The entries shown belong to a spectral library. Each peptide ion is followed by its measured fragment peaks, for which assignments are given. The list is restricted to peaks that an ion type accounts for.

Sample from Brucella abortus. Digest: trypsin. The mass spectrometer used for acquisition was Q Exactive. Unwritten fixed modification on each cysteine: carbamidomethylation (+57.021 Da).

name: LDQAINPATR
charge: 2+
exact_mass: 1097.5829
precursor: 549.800
mz_values: [169.098,172.108,175.119,200.104,201.124,228.136,229.119,244.094,276.167,283.142,315.130,329.183,357.177,400.219,410.203,426.739,427.234,428.215,444.257,558.301,671.380,742.422,853.459,870.477,968.480,985.504]
intensity_values: [2,4,18,10,15,7,25,19,4,2,18,4,27,11,4,30,19,22,73,92,100,96,23,34,4,33]
ion: ["int PA","int QA-CO","y1","int QA","a2","int IN","b2","int DQ","y2","int NPA","int DQA","a3","b3","a4","b4-H2O","y8-H2O++","y4-NH3","b4","y4","y5","y6","y7","y8-NH3","y8","y9-NH3","y9"]
Reliability: very high